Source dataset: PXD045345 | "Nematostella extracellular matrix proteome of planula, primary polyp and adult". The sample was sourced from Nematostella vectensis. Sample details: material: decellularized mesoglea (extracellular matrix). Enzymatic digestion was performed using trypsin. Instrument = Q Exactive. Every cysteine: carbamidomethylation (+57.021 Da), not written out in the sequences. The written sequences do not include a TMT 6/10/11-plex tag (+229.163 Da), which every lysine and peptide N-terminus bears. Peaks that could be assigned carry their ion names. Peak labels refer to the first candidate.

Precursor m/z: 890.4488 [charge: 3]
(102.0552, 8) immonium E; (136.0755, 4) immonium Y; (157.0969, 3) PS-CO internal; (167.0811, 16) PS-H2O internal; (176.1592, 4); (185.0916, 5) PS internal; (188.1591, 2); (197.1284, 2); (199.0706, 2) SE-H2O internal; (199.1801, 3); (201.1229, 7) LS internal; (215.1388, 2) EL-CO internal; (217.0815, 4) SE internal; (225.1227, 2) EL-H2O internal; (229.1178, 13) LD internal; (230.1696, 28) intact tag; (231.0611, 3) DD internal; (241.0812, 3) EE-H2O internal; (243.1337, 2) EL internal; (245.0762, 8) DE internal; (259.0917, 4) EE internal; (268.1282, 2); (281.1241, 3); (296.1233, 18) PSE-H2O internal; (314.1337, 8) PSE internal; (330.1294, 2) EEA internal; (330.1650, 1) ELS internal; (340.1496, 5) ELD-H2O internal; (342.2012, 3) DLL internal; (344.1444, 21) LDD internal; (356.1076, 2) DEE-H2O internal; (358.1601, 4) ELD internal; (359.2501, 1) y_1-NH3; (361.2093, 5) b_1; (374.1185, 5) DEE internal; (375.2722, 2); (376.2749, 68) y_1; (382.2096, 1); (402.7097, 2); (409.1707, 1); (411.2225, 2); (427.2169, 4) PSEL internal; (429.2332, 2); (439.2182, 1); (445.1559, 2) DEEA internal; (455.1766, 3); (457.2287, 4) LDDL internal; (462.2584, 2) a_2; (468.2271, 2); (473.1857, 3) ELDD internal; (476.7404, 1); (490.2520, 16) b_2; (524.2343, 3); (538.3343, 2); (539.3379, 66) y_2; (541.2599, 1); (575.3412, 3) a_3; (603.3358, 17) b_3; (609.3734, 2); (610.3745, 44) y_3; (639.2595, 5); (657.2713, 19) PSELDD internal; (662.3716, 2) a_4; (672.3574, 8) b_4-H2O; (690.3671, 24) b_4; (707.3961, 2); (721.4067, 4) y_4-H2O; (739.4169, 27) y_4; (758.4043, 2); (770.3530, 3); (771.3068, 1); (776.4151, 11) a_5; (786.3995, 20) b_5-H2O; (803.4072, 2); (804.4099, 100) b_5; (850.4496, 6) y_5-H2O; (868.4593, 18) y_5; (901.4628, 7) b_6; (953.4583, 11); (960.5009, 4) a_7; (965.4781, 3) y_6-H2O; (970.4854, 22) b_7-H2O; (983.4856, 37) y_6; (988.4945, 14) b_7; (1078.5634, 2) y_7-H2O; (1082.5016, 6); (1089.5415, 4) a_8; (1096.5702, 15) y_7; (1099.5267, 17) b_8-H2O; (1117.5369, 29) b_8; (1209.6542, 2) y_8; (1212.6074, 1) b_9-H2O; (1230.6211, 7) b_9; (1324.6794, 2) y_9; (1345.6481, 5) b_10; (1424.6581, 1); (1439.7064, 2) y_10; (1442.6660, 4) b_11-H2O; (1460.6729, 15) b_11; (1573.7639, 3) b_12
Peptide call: MELSNPSELDDLLDEEAYK [0.99]
PTMs: only the fixed ones; Elemental formula: C110[13C]8H187N23[15N]2O42S; Theoretical neutral mass: 2668.3195 Da; Explained intensity: 92%; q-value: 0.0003; Protein: Glycine cleavage system H protein (NEMVEDRAFT_v1g81576, A7RHF2); Location: 99-117; Organism: Nematostella vectensis; Precursor neutral mass: 2668.325 Da; Residues whose order the peaks leave open: none